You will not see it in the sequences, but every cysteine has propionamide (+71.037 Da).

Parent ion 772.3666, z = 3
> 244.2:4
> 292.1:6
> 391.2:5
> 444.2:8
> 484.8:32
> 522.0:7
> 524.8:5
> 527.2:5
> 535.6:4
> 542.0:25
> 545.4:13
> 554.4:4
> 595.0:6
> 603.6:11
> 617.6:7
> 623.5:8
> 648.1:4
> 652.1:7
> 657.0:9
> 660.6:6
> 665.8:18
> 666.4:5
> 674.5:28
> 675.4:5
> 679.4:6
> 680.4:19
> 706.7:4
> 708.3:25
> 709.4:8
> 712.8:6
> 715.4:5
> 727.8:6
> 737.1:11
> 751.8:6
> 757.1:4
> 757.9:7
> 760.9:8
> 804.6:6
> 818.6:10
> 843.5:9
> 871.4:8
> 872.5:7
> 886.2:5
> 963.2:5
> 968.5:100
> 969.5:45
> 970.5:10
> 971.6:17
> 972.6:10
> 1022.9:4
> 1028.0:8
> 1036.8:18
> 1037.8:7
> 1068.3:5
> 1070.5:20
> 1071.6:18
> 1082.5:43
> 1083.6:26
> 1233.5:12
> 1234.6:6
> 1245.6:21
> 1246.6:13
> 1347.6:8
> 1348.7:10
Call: YKSDSVYQVYNPYYTAEPK
Match confidence: high
Runners-up: none in contention
Formula: C108H151N23O34
Calculated mass: 2314.0794 Da
Backbone bonds with an ion: 12 of 18
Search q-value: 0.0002
Measured neutral mass: 2314.078 Da
Residues whose order the peaks leave open: Y1-K2, S3-V6, A16-E17, P18-K19
Matched peaks:
- 244.2: y2+
- 292.1: b2+
- 444.2: y4+
- 484.8: y8++
- 542.0: y9++
- 545.4: y5+
- 617.6: b10++
- 623.5: y10++
- 674.5: b11++
- 680.4: b6+
- 708.3: y6+
- 709.4: y6+ iso1
- 737.1: y12++
- 804.6: b13++
- 818.6: y13++
- 843.5: b7+
- 871.4: y7+
- 886.2: b14++
- 968.5: y8+
- 969.5: y8+ iso1
- 971.6: b8+
- 972.6: b8+ iso1
- 1036.8: b17++
- 1070.5: b9+
- 1082.5: y9+
- 1083.6: y9+ iso1
- 1233.5: b10+
- 1234.6: b10+ iso1
- 1245.6: y10+
- 1246.6: y10+ iso1
- 1347.6: b11+

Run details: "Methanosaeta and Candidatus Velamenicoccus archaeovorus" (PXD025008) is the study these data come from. Sample details: run type: fraction series; organism: Methanosaeta and Candidatus Velamenicoccus archaeovorus (enrichment culture); material: cells; medium: methanogenic medium with limonene as carbon source; extract: 10 000 S pellet (10kS cells); fraction: gel slice 04. The digestion used trypsin. These are CID spectra acquired on LTQ Orbitrap Velos. Fragments were measured at unit resolution, so match them within 0.5 m/z.